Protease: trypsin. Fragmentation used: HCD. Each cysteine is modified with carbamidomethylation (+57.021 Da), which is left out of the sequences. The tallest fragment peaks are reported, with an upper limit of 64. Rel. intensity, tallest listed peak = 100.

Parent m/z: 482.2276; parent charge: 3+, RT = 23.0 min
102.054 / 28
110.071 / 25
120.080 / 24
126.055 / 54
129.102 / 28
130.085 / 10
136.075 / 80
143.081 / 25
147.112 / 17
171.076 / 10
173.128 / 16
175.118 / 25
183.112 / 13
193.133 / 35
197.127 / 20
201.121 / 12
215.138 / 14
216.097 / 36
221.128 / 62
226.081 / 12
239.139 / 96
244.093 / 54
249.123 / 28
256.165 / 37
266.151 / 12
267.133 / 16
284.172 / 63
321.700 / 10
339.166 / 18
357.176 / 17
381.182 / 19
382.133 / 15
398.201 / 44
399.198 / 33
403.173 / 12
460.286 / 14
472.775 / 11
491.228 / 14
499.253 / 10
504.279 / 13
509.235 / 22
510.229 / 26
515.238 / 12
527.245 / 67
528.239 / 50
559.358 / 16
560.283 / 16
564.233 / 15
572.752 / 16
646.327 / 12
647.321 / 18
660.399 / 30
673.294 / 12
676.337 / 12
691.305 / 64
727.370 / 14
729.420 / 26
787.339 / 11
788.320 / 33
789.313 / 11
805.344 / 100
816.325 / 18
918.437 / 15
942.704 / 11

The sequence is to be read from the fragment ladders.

The precursor m/z of 482.2276 at charge 3+ translates to a neutral mass of 1443.661 Da.

We read the y series from the C-terminus, starting from water plus a proton (19.018):
y1 147.112: +128.094 = K
y2 284.172: +137.060 = H
y3 399.198: +115.026 = D
y4 528.239: +129.041 = E
y5 691.305: +163.066 = Y
y6 805.344: +114.039 = N
y7 918.437: +113.093 = L/I
Going from the last y ion to the whole peptide (MH+): 526.23 = a gap that this step does not resolve

b-ion series, N-terminus onward, starting at 1.007 (a proton):
b1 171.076: +170.069 = Q with the terminal +42.01
b3 398.201: +227.125 = possibly A + R, or L/I + N, or Q + V (order not shown)
b4 527.245: +129.044 = E

These steps get as far as [+42.0106]-Q{227.125}ELNYEDHK, leaving the gaps open. Read L as L or I.

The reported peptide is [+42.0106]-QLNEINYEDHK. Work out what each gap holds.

LN accounts for the 227.125 gap (calc. 227.127).
Whole peptide: calculated 1443.663 Da, measured 1443.661.

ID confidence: 0.99
Labelled peaks: 147.11 y1, 284.17 y2, 399.20 y3, 528.24 y4, 691.31 y5, 805.34 y6, 403.17 y6(2+), 918.44 y7, 171.08 b1, 398.20 b3, 527.25 b4, 129.10 y1-18, 130.09 y1-17, 510.23 y4-18, 673.29 y5-18, 787.34 y6-18, 788.32 y6-17, 515.24 y8-18(2+), 572.75 y9-17(2+), 266.15 b2-18, 267.13 b2-17, 381.18 b3-17, 509.24 b4-18, 143.08 a1, 256.17 a2, 499.25 a4, 216.10 internal-NE-28, 226.08 internal-NE-18, 244.09 internal-NE, 339.17 internal-LNE-18, 357.18 internal-LNE, 382.13 internal-EDH, 102.05 immonium E, 110.07 immonium H, 136.08 immonium Y